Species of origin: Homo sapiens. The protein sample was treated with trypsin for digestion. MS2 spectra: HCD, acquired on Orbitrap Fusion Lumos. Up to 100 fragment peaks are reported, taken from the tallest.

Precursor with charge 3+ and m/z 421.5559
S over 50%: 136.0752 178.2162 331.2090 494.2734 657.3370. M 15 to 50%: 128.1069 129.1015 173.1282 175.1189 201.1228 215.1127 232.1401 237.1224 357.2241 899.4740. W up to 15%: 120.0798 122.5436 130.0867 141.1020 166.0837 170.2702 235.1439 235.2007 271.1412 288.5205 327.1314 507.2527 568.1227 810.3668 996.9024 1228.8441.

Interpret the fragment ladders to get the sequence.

For the precursor at m/z 421.5559 in charge state 3+, the neutral mass is 1261.646 Da.

y ions, from the C-terminus, starting at water plus a proton (19.018):
y1 175.1189: +156.1011 = R
y2 232.1401: +57.0212 = G
y3 331.2090: +99.0689 = V
y4 494.2734: +163.0644 = Y
y5 657.3370: +163.0636 = Y
y 899.4740: +242.1370 = a gap consistent with E + L/I, or K + N
MH+ minus the last y ion: 363.18 = a stretch of undetermined residues

From these steps alone: [363.18][242.1370]YYVGR.

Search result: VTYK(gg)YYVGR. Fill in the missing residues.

VTY accounts for the 363.18 gap (calc. 363.179).
K(gg) accounts for the 242.1370 gap (calc. 242.138).
Peptide mass: 1261.646 Da (calculated).

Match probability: 0.99
Assignments: y1 at 175.1189; y2 at 232.1401; y3 at 331.2090; y4 at 494.2734; y5 at 657.3370; y6 at 899.4740; b2 at 201.1228; y2-NH3 at 215.1127; b7-H2O^2 at 507.2527; a2 at 173.1282; int YY at 327.1314; Imm-Y at 136.0752